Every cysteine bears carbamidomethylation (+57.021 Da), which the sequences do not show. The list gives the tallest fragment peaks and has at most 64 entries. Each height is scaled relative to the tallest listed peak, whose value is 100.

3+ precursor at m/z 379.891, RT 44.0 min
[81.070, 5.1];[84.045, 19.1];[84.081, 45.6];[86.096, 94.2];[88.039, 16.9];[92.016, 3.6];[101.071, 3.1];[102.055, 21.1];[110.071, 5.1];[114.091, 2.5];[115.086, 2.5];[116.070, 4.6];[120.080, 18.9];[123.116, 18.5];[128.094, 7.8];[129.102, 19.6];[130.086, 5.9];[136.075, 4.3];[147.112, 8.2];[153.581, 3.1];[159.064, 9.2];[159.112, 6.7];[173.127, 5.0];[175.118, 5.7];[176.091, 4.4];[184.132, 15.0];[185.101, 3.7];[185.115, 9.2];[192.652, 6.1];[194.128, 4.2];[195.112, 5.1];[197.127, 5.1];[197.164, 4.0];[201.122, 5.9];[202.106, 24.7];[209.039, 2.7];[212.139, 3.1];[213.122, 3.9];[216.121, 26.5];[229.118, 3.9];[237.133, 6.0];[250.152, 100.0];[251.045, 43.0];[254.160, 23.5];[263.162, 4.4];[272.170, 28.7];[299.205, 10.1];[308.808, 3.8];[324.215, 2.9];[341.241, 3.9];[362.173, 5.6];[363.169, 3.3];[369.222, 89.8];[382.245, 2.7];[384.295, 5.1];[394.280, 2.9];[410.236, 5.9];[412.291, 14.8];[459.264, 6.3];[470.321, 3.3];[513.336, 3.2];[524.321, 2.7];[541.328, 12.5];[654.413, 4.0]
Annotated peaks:
| m/z | ion |
|---|---|
| 116.07 | y1 |
| 272.17 | y2 |
| 369.22 | y3 |
| 185.12 | y3^2 |
| 299.21 | b3 |
| 412.29 | b4 |
| 541.33 | b5 |
| 654.41 | b6 |
| 254.16 | y2-H2O |
| 394.28 | b4-H2O |
| 384.30 | a4 |
| 513.34 | a5 |
| 84.05 | imm(E-H2O) |
| 84.08 | imm(K-NH3) |
| 86.10 | imm(L/I) |
| 88.04 | imm(D) |
| 102.06 | imm(E) |
Rank 1: KGLIELDPRP - 99%
PTMs: none | Explained intensity: 48% | Backbone bonds with an ion: 7 of 9 | Source protein: Transcriptional regulatory protein LiaR (liaR, A0A0K2G7I0) | Protein positions: 214-223 | Species: Nitrospira moscoviensis | Observed mass: 1136.651 Da | Order not shown by the fragments: K1-L3

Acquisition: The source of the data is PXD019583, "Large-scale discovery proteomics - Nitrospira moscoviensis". Origin (species): Nitrospira moscoviensis. Experimental condition: run type: fraction series; strain: M-1; genome: NZ_CP011801.1; material: cells; medium: NOB mineral salts medium with nitrite; setting: membrane bioreactor, steady state; extract: soluble protein fraction, high pH reversed-phase fractionated; fraction: high pH fraction 4. The proteins had been digested by trypsin. Analysis was carried out on Q Exactive.